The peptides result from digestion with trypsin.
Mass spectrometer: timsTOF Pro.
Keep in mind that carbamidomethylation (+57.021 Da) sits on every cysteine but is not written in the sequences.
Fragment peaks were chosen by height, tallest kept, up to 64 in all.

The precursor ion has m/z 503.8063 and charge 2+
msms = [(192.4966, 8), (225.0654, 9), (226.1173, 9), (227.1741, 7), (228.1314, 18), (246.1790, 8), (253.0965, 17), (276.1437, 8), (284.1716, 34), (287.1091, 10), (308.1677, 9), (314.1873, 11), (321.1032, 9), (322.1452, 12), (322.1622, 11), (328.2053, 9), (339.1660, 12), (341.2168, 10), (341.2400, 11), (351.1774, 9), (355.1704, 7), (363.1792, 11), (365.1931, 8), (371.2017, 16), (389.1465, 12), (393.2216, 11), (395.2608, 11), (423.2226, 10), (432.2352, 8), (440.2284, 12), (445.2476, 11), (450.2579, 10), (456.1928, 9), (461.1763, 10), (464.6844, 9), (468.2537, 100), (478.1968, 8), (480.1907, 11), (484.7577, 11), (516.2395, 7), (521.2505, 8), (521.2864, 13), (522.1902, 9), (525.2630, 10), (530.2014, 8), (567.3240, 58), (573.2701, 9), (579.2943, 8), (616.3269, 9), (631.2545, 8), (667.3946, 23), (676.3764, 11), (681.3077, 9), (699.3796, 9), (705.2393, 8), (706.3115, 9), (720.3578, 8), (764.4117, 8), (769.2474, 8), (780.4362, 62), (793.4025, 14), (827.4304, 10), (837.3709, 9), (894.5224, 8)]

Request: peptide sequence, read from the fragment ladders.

The uncharged mass of the precursor at m/z 503.8063 (2+) is 1005.598 Da.

y series, read from the C-terminus, starting from water plus a proton (19.018):
y2 284.1716: +265.1538 = a gap consistent with H + K
y3 371.2017: +87.0301 = S
y4 468.2537: +97.0520 = P
y5 567.3240: +99.0703 = V
y7 780.4362: +213.1122 = a gap consistent with G + R, or N + V
Spacing between the final y ion and MH+: 226.17 = perhaps L/I + L/I

b-ion ladder, read starting at the N-terminus, from a single proton (1.007):
b2 227.1741: +226.1668 = perhaps L/I + L/I
b3 341.2168: +114.0427 = N

The complement of y 567.3240 lies 99.07 from b 341.2168: V

From these steps alone: (226.1668 Da)NVVPS(265.1538 Da).

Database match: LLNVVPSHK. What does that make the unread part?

LL accounts for the 226.1668 gap (calc. 226.168).
HK accounts for the 265.1538 gap (calc. 265.154).
The peptide's calculated mass is 1005.597 Da.

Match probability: 99%
Peak annotations: 226.1173 is y4-NH3^2+ | 227.1741 is b2 | 284.1716 is y2 | 341.2168 is b3 | 371.2017 is y3 | 468.2537 is y4 | 567.3240 is y5 | 780.4362 is y7